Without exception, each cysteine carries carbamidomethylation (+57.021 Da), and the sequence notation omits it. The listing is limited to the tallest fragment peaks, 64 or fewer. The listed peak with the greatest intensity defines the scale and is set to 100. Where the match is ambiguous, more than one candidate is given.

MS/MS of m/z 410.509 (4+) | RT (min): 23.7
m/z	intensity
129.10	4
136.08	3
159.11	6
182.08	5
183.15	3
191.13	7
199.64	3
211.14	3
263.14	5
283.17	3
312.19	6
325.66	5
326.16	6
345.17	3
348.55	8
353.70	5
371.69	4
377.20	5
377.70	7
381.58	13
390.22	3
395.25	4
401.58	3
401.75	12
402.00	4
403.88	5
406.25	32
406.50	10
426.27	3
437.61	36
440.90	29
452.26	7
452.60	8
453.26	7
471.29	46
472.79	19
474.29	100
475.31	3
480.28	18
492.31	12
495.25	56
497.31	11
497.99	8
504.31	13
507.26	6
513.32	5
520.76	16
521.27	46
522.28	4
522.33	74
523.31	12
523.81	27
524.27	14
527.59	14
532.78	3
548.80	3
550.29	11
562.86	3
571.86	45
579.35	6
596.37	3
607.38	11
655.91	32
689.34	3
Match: KVTPAVVIRQRKPF (prob. 99%)
PTMs: none | Molecular formula: C76H131N23O17 | Calculated mass: 1638.0093 Da | Explained intensity: 44% | Source protein: Uncharacterized protein (CHLRE_04g211800v5, A8J9W0) | Protein positions: 75-88 | Organism: Chlamydomonas reinhardtii | Observed mass: 1638.007 Da | Cleavage: one end was not made by the enzyme
Annotation: 211.14 [b2-NH3] | 263.14 [y2] | 312.19 [b3-NH3] | 348.55 [y8^3] | 381.58 [y9^3] | 406.25 [parent-NH3^4] | 406.50 [parent-NH3^4 M+1] | 426.27 [b4] | 437.61 [y11^3] | 471.29 [y12^3] | 472.79 [y7^2] | 480.28 [b5-NH3] | 497.31 [b5] | 504.31 [y13^3] | 522.33 [y8^2] | 571.86 [y9^2] | 579.35 [b6-NH3] | 596.37 [b6] | 607.38 [y10^2] | 655.91 [y11^2]

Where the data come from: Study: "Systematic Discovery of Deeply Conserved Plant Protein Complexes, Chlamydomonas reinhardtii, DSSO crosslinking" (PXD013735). The sample was obtained from Chlamydomonas reinhardtii. Sample conditions: run type: fraction series; strain: UTEX 90; material: whole-cell native extract; treatment: DSSO crosslinking (0.5 mM, 1 hour); extract: size exclusion chromatography fraction of native extract; fraction: SEC fraction 6. Cleavage enzyme: chymotrypsin. These are CID spectra acquired on Orbitrap Fusion Lumos.